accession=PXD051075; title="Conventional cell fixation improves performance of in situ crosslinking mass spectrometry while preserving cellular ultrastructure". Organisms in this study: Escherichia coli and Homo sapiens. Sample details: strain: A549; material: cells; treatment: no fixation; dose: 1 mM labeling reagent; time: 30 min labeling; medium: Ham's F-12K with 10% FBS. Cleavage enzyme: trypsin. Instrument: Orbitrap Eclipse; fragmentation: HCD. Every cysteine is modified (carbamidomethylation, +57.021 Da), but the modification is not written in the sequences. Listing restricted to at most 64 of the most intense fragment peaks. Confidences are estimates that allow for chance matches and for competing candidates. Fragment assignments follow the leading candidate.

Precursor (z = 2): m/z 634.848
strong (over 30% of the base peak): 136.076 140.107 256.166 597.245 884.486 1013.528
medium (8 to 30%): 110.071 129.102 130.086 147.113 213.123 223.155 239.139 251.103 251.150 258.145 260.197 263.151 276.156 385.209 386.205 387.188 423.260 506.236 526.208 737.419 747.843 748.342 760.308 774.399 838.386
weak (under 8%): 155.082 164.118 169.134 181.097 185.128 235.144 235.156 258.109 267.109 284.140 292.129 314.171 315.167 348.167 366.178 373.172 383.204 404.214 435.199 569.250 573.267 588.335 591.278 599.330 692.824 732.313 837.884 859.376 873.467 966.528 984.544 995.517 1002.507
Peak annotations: 147.113: y1 +K; 260.197: y2 +I; 423.260: y3 +Y; 737.419: y6 +TNV; 884.486: y7 +F; 1013.528: y8 +E; 599.330: y9^2 +K(prop); 256.166: b2 +AK(prop); 385.209: b3 +E; 129.102: y1-18; 130.086: y1-17; 995.517: y8-18; 239.139: b2-17; 314.171: int(K(prop)E); 315.167: int(TNV); 136.076: imm. Y
Candidate: AK(prop)EFTNVYIK, 90%
Modified residues: propionylation on K2; Molecular formula: C60H93N13O17; Calculated mass: 1267.6812 Da; Intensity explained: 43%; Cleavages seen: 7 of 9; Observed mass: 1267.681 Da; Order taken from the database: T5-V7